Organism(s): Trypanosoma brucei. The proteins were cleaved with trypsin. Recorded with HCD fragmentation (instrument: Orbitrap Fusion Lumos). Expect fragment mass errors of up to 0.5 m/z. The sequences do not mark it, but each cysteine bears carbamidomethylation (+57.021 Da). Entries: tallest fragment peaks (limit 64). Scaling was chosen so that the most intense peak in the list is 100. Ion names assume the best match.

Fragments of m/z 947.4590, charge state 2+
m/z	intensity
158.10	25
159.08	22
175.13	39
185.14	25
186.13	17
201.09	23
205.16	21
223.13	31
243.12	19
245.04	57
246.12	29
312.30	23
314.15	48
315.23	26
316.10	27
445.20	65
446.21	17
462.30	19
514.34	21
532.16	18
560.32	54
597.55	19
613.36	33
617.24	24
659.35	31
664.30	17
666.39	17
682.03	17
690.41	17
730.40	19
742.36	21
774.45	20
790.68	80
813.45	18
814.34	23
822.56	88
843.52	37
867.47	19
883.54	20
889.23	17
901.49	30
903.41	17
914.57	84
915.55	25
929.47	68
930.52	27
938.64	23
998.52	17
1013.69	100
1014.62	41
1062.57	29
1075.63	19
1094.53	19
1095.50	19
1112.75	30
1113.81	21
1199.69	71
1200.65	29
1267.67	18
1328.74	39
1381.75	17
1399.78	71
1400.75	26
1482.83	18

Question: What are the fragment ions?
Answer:
mz,ion
158.10,y1-NH3
175.13,y1
223.13,a2
312.30,y2
613.36,y5
742.36,y6
822.56,y15++
843.52,y7
914.57,y8
915.55,y8 iso1
938.64,precursor-H2O++
1013.69,y9
1014.62,y9 iso1
1112.75,y10
1113.81,y10 iso1
1199.69,y11
1200.65,y11 iso1
1328.74,y12
1381.75,y13-H2O
1399.78,y13
1400.75,y13 iso1

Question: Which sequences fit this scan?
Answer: SYPM(+15.99)AESVVATESTIHR (99%)

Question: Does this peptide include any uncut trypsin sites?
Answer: No.

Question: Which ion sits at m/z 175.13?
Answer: The peak at m/z 175.13 is assigned to y1, which represents the last residue (R), charge 1+.